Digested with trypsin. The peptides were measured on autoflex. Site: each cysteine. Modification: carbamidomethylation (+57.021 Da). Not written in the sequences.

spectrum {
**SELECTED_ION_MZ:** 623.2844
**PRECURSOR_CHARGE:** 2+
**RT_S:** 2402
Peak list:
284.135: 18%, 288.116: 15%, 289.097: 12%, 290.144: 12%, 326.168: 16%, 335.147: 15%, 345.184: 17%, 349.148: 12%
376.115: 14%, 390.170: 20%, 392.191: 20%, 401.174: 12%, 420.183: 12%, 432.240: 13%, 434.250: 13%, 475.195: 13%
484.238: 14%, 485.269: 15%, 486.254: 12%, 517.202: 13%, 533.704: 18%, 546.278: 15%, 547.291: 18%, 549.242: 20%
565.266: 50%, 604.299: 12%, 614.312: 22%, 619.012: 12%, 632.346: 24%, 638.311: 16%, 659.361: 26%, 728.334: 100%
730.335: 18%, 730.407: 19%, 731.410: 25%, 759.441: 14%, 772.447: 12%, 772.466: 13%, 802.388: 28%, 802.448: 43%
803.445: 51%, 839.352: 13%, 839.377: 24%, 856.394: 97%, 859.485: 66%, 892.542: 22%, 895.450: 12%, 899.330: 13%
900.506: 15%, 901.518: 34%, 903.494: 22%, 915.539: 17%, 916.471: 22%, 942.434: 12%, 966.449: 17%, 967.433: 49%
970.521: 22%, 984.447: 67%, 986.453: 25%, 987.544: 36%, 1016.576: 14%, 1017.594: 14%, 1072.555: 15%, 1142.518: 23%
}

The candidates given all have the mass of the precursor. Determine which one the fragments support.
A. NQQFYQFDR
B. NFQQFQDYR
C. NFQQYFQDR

Selected: C, NFQQYFQDR.

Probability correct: 99%
Fragment matches: y2 = 290.144, b3 = 390.170, y3-17 = 401.174, y6-17^2 = 420.183, y4 = 565.266, y5 = 728.334, y6-17 = 839.377, y6 = 856.394, y7-18 = 966.449, y7-17 = 967.433, y7 = 984.447